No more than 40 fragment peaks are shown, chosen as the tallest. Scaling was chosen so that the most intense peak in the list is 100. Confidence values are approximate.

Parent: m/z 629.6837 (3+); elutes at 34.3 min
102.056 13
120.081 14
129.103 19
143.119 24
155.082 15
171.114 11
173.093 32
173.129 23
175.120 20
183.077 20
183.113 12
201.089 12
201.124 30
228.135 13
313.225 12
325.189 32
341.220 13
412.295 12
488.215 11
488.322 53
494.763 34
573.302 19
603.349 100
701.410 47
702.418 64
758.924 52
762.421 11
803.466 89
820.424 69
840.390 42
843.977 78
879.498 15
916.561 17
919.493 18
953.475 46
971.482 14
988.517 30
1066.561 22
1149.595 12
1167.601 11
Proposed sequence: EAGIDTRDILTVDTLVR
Conf.: firm, 99%
Other contenders: nothing close
Modified residues: none
Molecular formula: C80H139N23O29
Precursor mass error: +9.7 ppm
Precursor neutral mass: 1886.029 Da
Order not shown by the fragments: G3-I4, T6-I9, T14-V16
Fragment ions:
603.349,y5
803.466,y7
843.977,y15(2+)
702.418,y6
488.322,y4
758.924,y13(2+)
701.410,y12(2+)
953.475,b9-H2O
840.390,b8-H2O
173.093,a2
201.124,internal TV
143.119,internal GI-CO
173.129,internal TV-CO
1066.561,b10-H2O
175.120,y1
183.077,b2-H2O
879.498,y16(2+)
971.482,b9
102.056,a1
183.113,internal TV-H2O
201.089,b2
1167.601,b11-H2O
171.114,internal GI
488.215,internal DTRD

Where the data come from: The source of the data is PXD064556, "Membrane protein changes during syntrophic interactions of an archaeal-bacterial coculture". Species in the dataset: Nitratidesulfovibrio vulgaris str. Hildenborough and Methanococcus maripaludis S2. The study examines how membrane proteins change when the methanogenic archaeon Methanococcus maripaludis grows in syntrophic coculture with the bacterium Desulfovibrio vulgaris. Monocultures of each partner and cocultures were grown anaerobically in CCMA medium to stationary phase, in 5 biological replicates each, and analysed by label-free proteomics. Stationary-phase cells pelleted, washed, sonicated in Tris; 100 µg protein reduced, alkylated and trypsin-digested by protein aggregation capture; peptides analysed by EASY nanoLC1000 with Orbitrap Exploris 480 MS/MS, label-free. Sample details: material: whole cells; medium: CCMA medium, anaerobic, 37 °C; time: stationary phase. Digestion enzyme: trypsin. MS instrument: Orbitrap Exploris 480 | fragmentation: HCD.